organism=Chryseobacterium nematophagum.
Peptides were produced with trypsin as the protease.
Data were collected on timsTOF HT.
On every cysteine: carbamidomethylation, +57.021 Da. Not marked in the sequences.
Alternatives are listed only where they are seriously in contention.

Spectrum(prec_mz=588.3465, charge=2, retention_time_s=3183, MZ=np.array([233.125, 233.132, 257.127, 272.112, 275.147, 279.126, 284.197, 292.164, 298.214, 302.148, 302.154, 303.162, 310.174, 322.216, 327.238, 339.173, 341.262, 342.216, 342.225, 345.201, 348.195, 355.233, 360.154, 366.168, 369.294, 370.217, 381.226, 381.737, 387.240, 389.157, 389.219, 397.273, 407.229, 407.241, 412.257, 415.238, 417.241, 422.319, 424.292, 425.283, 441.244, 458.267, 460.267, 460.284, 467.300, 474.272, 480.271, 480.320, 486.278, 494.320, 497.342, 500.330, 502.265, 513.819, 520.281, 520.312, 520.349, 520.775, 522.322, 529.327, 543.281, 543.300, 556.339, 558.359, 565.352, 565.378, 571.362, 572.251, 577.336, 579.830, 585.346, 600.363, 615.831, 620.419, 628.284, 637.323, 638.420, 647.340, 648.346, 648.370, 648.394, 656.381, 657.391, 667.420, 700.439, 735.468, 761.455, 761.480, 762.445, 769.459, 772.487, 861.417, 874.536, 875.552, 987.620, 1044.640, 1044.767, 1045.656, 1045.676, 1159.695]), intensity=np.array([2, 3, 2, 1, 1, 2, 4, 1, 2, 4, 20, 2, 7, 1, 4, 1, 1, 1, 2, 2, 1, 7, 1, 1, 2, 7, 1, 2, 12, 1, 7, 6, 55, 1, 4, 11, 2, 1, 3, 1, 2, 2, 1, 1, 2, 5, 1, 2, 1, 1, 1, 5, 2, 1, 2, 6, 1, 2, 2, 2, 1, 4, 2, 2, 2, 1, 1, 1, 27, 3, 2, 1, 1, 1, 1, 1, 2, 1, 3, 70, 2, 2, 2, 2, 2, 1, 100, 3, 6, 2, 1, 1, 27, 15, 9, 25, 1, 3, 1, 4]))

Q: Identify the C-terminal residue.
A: Lysine (K).

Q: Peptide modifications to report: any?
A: No, nothing to report.

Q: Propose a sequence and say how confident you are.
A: MGLLLAGLPYK (0.99)

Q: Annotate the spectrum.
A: 284.197 [int GLL]; 292.164 [y2-H2O]; 298.214 [int LLA]; 302.154 [b3]; 310.174 [y2]; 355.233 [int LLAG]; 381.226 [y7++]; 387.240 [a4]; 389.219 [y3-H2O]; 407.229 [y3]; 415.238 [b4]; 494.320 [y9++]; 520.312 [y4]; 577.336 [y5]; 579.830 [precursor-NH3++]; 648.370 [y6]; 656.381 [b7]; 761.455 [y7]; 769.459 [b8]; 874.536 [y8]; 987.620 [y9]; 1044.640 [y10]

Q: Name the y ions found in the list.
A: y2, y3, y4, y5, y6, y7, y8, y9 and y10.

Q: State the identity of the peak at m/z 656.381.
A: Identity of m/z 656.381: b7 - the first 7 residues (MGLLLAG), charge 1+.

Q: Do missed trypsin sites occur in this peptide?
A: No missed sites.